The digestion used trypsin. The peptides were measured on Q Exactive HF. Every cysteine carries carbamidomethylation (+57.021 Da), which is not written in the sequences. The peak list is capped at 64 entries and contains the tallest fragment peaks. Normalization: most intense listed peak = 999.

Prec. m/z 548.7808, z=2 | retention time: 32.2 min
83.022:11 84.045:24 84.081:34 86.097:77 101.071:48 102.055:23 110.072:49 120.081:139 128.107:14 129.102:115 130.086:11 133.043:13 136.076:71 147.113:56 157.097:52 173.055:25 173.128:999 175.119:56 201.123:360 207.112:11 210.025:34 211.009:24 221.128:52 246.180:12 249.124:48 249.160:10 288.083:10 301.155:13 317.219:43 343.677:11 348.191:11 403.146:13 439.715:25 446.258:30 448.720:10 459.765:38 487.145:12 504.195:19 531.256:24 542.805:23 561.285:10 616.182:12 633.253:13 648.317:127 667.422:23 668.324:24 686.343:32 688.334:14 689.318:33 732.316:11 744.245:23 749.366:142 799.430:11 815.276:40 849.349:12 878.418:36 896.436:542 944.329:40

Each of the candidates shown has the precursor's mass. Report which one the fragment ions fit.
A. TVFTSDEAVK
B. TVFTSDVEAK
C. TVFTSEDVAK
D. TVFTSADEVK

It is A, TVFTSDEAVK. Count of matched b and y ions: 11 for A, 9 for B, 9 for C and 9 for D.

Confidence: 99%
What each peak is:
| m/z | ion |
|---|---|
| 147.113 | y1 |
| 246.180 | y2 |
| 317.219 | y3 |
| 446.258 | y4 |
| 561.285 | y5 |
| 648.317 | y6 |
| 749.366 | y7 |
| 896.436 | y8 |
| 448.720 | y8(2+) |
| 201.123 | b2 |
| 348.191 | b3 |
| 129.102 | y1-H2O |
| 130.086 | y1-NH3 |
| 878.418 | y8-H2O |
| 439.715 | y8-H2O(2+) |
| 173.128 | a2 |
| 221.128 | internal-FT-CO |
| 249.124 | internal-FT |
| 403.146 | internal-SDEA |
| 84.045 | imm(E-H2O) |
| 84.081 | imm(K-NH3) |
| 102.055 | imm(E) |
| 120.081 | imm(F) |